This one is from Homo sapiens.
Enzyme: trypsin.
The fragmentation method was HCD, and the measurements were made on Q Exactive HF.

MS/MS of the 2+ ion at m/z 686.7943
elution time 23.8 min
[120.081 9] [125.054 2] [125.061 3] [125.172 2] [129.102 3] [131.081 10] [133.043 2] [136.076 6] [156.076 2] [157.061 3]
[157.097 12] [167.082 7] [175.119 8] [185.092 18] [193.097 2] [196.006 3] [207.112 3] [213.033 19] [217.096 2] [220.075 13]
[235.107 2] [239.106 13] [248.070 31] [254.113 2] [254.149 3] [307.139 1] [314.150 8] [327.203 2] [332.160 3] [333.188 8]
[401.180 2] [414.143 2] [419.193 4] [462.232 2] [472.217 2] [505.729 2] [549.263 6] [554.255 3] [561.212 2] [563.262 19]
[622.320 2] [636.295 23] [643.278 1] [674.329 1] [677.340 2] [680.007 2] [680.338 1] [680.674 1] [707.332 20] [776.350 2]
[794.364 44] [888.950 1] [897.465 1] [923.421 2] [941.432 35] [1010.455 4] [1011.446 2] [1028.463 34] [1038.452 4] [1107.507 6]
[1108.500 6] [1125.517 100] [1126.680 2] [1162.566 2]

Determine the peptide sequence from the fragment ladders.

Converting the precursor at m/z 686.7943 (2+) to neutral mass gives 1371.574 Da.

The y ions, taken from the C-terminus, build up from water plus a proton (19.018):
y1 175.119: +156.101 = R
y3 333.188: +158.069 = possibly A + S, or G + T (order not shown)
y4 462.232: +129.044 = E
y5 549.263: +87.031 = S
y6 636.295: +87.032 = S
y7 707.332: +71.037 = A
y8 794.364: +87.032 = S
y9 941.432: +147.068 = F
y10 1028.463: +87.031 = S
y11 1125.517: +97.054 = P
Difference between MH+ and the last y ion: 247.06 = possibly C(+57.02) + S (order not shown)

So far the sequence reads <247.06>PSFSASSE<158.069>R, with masses in place of the unread parts.

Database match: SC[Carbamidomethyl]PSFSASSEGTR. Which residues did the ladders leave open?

SC[Carbamidomethyl] accounts for the 247.06 gap (calc. 247.063).
GT accounts for the 158.069 gap (calc. 158.069).
Peptide mass: 1371.572 Da (calculated).

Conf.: 0.99
Annotation:
y(1): 175.12
y(3): 333.19
y(4): 462.23
y(5): 549.26
y(6): 636.30
y(7): 707.33
y(8): 794.36
y(9): 941.43
y(10): 1028.46
y(11): 1125.52
y(11)^2: 563.26
y(12)^2: 643.28
b(2): 248.07
y(8)-H2O: 776.35
y(9)-H2O: 923.42
y(10)-H2O: 1010.46
y(10)-NH3: 1011.45
y(10)-H2O^2: 505.73
y(11)-H2O: 1107.51
y(11)-NH3: 1108.50
y(11)-H2O^2: 554.26
b(4)-H2O: 414.14
b(5)-H2O: 561.21
a(2): 220.08
internal PS-CO: 157.10
internal PS-H2O: 167.08
internal PS: 185.09
internal SF-CO: 207.11
internal SF-H2O: 217.10
internal SF: 235.11
internal PSF-H2O: 314.15
internal PSF: 332.16
internal PSFS: 419.19
F immonium: 120.08
C(cam) immonium: 133.04